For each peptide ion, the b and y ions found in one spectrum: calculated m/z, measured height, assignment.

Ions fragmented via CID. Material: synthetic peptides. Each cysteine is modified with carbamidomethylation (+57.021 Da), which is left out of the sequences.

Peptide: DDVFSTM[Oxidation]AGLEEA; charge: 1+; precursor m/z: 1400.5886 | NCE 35
518.25 3.0 = y5
589.28 4.0 = y6
665.28 1.0 = b6
736.32 15.0 = y7
812.31 11.0 = b7
837.37 11.0 = y8
883.35 21.0 = b8
924.40 17.0 = y9
940.37 14.0 = b9
1053.46 61.0 = b10
1071.47 18.0 = y10
1170.53 6.0 = y11
1182.50 76.0 = b11
1285.56 2.0 = y12
1311.54 100.0 = b12

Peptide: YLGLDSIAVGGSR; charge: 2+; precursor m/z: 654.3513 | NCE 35
262.15 2.0 = y2
277.15 23.0 = b2
319.17 10.0 = y3
334.18 20.0 = b3
376.19 69.0 = y4
447.26 14.0 = b4
475.26 37.0 = y5
516.28 9.0 = y11^2
546.30 75.0 = y6
562.29 31.0 = b5
572.82 7.0 = y12^2
659.38 7.0 = y7
746.42 37.0 = y8
762.40 20.0 = b7
833.44 12.0 = b8
861.44 75.0 = y9
932.51 29.0 = b9
974.53 8.0 = y10
989.53 6.0 = b10
1031.55 100.0 = y11
1046.55 2.0 = b11
1133.58 2.0 = b12
1144.63 1.0 = y12

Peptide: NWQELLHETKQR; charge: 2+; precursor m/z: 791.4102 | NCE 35
301.13 12.0 = b2
303.18 10.0 = y2
399.71 3.0 = y6^2
429.19 18.0 = b3
431.27 14.0 = y3
456.26 4.0 = y7^2
512.80 17.0 = y8^2
525.75 6.0 = b8^2
532.32 70.0 = y4
558.23 26.0 = b4
576.28 1.0 = b9^2
577.32 7.0 = y9^2
640.33 3.0 = b10^2
641.35 32.0 = y10^2
661.36 72.0 = y5
671.31 21.0 = b5
704.35 3.0 = b11^2
734.39 35.0 = y11^2
784.40 42.0 = b6
798.42 100.0 = y6
911.51 85.0 = y7
921.46 29.0 = b7
1024.59 60.0 = y8
1050.50 35.0 = b8
1151.55 9.0 = b9
1153.63 49.0 = y9
1279.64 9.0 = b10
1281.69 25.0 = y10
1407.70 5.0 = b11

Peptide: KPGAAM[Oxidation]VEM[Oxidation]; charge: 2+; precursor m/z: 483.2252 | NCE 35
166.05 39.0 = y1
213.13 6.0 = b5^2
226.15 8.0 = b2
295.10 11.0 = y2
354.21 10.0 = b4
394.16 9.0 = y3
400.70 12.0 = b8^2
425.25 6.0 = b5
541.20 5.0 = y4
572.29 13.0 = b6
612.24 7.0 = y5
671.35 41.0 = b7
740.30 7.0 = y7
800.40 100.0 = b8
837.35 2.0 = y8

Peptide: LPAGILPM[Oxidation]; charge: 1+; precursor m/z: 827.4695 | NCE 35
263.11 10.0 = y2
339.20 10.0 = b4
376.19 10.0 = y3
452.29 35.0 = b5
565.37 100.0 = b6
617.33 2.0 = y6
662.42 3.0 = b7
714.39 3.0 = y7

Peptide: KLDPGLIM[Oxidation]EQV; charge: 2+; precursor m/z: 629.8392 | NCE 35
242.19 4.0 = b2
246.14 3.0 = y2
357.21 62.0 = b3
375.19 5.0 = y3
454.27 2.0 = b4
507.27 6.0 = b9^2
511.29 4.0 = b5
522.22 38.0 = y4
571.30 100.0 = b10^2
624.37 15.0 = b6
635.31 2.0 = y5
737.46 54.0 = b7
748.39 3.0 = y6
805.41 2.0 = y7
884.49 21.0 = b8
902.47 81.0 = y8
1013.53 13.0 = b9
1017.49 9.0 = y9
1141.59 2.0 = b10

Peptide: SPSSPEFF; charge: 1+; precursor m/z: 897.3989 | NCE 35
313.15 10.0 = y2
359.16 3.0 = b4
442.20 1.0 = y3
539.25 100.0 = y4
585.25 16.0 = b6
626.28 17.0 = y5
713.31 3.0 = y6
732.32 51.0 = b7
810.37 5.0 = y7

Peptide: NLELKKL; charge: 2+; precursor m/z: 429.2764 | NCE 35
132.10 4.0 = y1
228.13 39.0 = b2
251.19 1.0 = y4^2
260.20 19.0 = y2
299.68 3.0 = b5^2
315.71 2.0 = y5^2
357.18 23.0 = b3
363.73 14.0 = b6^2
372.25 56.0 = y6^2
388.29 13.0 = y3
470.26 11.0 = b4
501.38 36.0 = y4
598.36 7.0 = b5
630.42 100.0 = y5
726.45 12.0 = b6
743.50 3.0 = y6

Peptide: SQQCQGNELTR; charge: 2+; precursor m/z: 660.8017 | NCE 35
216.10 18.0 = b2
276.17 32.0 = y2
344.16 17.0 = b3
389.25 45.0 = y3
409.21 2.0 = y7^2
489.23 8.0 = y8^2
504.19 17.0 = b4
518.29 30.0 = y4
553.26 96.0 = y9^2
617.29 26.0 = y10^2
632.25 48.0 = b5
689.36 100.0 = y6
803.31 10.0 = b7
817.42 56.0 = y7
932.35 21.0 = b8
977.45 90.0 = y8
1045.44 16.0 = b9
1105.51 65.0 = y9
1146.48 15.0 = b10

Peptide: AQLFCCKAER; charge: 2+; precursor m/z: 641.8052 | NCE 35
200.10 28.0 = b2
304.16 9.0 = y2
313.19 30.0 = b3
375.20 27.0 = y3
412.18 7.0 = y6^2
460.26 5.0 = b4
485.72 26.0 = y7^2
503.29 13.0 = y4
542.26 100.0 = y8^2
606.29 11.0 = y9^2
620.29 7.0 = b5
663.32 31.0 = y5
780.32 3.0 = b6
823.35 93.0 = y6
908.41 7.0 = b7
970.42 97.0 = y7
979.45 9.0 = b8
1083.51 67.0 = y8
1108.49 21.0 = b9

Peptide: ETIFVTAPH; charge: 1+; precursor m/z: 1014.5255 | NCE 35
324.17 9.4 = y3
344.18 18.8 = b3
425.21 84.4 = y4
491.25 6.2 = b4
524.28 28.1 = y5
590.32 9.4 = b5
671.35 34.4 = y6
691.37 12.5 = b6
762.40 100.0 = b7
784.44 12.5 = y7
859.46 9.4 = b8
885.48 9.4 = y8

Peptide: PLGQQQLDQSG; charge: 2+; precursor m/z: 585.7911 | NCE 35
291.13 10.8 = y3
396.22 16.2 = b4
406.16 43.2 = y4
519.24 29.7 = y5
524.28 29.7 = b5
647.30 27.0 = y6
652.34 43.2 = b6
765.43 100.0 = b7
775.36 8.1 = y7
880.45 35.1 = b8
1008.51 59.4 = b9